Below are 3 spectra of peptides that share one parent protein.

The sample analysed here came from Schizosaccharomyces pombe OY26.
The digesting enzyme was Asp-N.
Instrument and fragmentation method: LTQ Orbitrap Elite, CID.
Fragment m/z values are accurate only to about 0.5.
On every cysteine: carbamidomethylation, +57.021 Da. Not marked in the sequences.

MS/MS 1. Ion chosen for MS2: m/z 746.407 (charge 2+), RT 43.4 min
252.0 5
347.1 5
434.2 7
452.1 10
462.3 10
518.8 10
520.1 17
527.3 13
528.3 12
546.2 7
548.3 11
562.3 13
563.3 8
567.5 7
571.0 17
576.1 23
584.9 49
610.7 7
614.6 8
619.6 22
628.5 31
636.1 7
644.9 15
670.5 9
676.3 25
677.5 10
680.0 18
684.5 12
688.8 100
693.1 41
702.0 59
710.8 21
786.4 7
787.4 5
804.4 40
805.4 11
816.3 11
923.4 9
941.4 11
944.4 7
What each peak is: [(816.3, "y7"), (944.4, "y8"), (610.7, "y10²⁺"), (688.8, "y11²⁺"), (548.3, "b4"), (676.3, "b5"), (804.4, "b6"), (941.4, "b7"), (584.9, "b9²⁺"), (628.5, "b10²⁺"), (702.0, "b11²⁺"), (786.4, "b6-H2O"), (923.4, "b7-H2O"), (520.1, "a4"), (677.5, "b5 isotope"), (805.4, "b6 isotope")]
Peptide call: DRYIKKHNISFA
Confidence: 0.99

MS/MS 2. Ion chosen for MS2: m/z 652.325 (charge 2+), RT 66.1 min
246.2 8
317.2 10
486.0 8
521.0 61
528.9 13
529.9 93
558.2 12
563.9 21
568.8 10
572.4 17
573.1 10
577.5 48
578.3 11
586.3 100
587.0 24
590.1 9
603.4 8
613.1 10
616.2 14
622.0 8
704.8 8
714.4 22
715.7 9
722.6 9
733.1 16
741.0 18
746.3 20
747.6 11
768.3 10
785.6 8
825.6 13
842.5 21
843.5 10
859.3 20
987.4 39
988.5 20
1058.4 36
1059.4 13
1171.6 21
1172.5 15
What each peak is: [(246.2, "y2"), (317.2, "y3"), (558.2, "y5"), (714.4, "y6"), (842.5, "y8"), (486.0, "y9²⁺"), (590.1, "b6"), (746.3, "b7"), (859.3, "b8"), (987.4, "b9"), (1058.4, "b10"), (1171.6, "b11"), (586.3, "b11²⁺"), (573.1, "b6-NH3"), (843.5, "y8 isotope"), (988.5, "b9 isotope"), (1059.4, "b10 isotope"), (1172.5, "b11 isotope")]
Peptide call: DMSQGARLQALN
Confidence: 0.99

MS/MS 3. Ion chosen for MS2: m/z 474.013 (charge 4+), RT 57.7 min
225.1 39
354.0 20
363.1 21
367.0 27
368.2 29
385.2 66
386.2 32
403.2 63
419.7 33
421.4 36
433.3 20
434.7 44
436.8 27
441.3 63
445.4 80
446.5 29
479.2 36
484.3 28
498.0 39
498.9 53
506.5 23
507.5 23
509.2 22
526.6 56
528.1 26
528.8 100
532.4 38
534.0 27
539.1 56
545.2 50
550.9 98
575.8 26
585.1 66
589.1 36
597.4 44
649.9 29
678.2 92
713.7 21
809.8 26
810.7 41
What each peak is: [(479.2, "y8²⁺"), (528.8, "y9²⁺"), (585.1, "y10²⁺"), (433.3, "y11³⁺"), (678.2, "y12²⁺"), (713.7, "y13²⁺"), (550.9, "y15³⁺"), (539.1, "b5"), (363.1, "b7²⁺"), (419.7, "b8²⁺"), (526.6, "b10²⁺"), (575.8, "b11²⁺"), (809.8, "b15²⁺")]
Peptide call: DKSHAGELVNVLRQAKQ
Confidence: 0.99

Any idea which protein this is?
ATP-dependent RNA helicase dbp3 (dbp3, Q10202).

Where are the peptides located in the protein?
DRYIKKHNISFA (144-155), DMSQGARLQALN (449-460), DKSHAGELVNVLRQAKQ (524-540).

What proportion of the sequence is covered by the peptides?
7% coverage, from 41 of 578 residues.